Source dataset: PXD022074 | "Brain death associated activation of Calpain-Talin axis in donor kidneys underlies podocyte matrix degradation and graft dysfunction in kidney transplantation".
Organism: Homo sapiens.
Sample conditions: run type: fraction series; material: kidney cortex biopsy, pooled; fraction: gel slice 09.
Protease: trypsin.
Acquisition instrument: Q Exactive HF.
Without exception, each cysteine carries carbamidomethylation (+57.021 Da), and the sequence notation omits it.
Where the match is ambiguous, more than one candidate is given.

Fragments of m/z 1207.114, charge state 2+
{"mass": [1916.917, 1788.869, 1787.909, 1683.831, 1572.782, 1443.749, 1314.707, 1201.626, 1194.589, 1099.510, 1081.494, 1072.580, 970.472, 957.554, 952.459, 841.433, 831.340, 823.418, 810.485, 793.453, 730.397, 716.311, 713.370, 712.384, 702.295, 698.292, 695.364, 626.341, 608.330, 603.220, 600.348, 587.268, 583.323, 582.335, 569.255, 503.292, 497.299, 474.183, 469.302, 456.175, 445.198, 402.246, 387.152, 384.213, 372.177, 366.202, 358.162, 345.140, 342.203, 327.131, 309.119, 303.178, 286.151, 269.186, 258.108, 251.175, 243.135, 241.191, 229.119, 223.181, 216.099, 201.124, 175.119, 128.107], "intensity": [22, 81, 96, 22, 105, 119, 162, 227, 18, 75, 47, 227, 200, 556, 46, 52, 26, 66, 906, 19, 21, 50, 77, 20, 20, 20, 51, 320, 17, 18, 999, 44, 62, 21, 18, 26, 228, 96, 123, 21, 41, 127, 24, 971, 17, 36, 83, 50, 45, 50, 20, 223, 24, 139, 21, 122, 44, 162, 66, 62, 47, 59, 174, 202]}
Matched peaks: 175.119 y(1) +R | 303.178 y(2) +Q | 402.246 y(3) +V | 503.292 y(4) +T | 600.348 y(5) +P | 810.485 y(7) +PL | 957.554 y(8) +F | 1072.580 y(9) +D | 1201.626 y(10) +E | 1314.707 y(11) +L | 1443.749 y(12) +E | 1572.782 y(13) +E | 1916.917 y(16) +ESQ | 269.186 b(2) +(+42.01)-LL | 384.213 b(3) +D | 497.299 b(4) +I | 626.341 b(5) +E | 713.370 b(6) +S | 841.433 b(7) +Q | 970.472 b(8) +E | 1099.510 b(9) +E | 286.151 y(2)-NH3 | 582.335 y(5)-H2O | 583.323 y(5)-NH3 | 793.453 y(7)-NH3 | 1683.831 y(14)-NH3 | 251.175 b(2)-H2O | 366.202 b(3)-H2O | 608.330 b(5)-H2O | 695.364 b(6)-H2O | 823.418 b(7)-H2O | 952.459 b(8)-H2O | 1194.589 b(10)-H2O | 128.107 a(1) | 241.191 a(2) | 469.302 a(4) | 201.124 internal TV | 216.099 internal SQ | 229.119 internal LD | 243.135 internal IE | 258.108 internal QE | 327.131 internal ESQ-H2O | 342.203 internal LDI | 345.140 internal ESQ | 358.162 internal DIE | 372.177 internal EEL | 387.152 internal QEE | 474.183 internal ESQE
Best match: (+42.01)-LLDIESQEELEDFPLPTVQR, probability 0.85
Molecular formula: C107H169N25O38
Share of listed intensity explained: 93%
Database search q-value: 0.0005
From protein: Epidermal growth factor receptor kinase substrate 8-like protein 2 (EPS8L2, Q9H6S3)
Protein's organism: Homo sapiens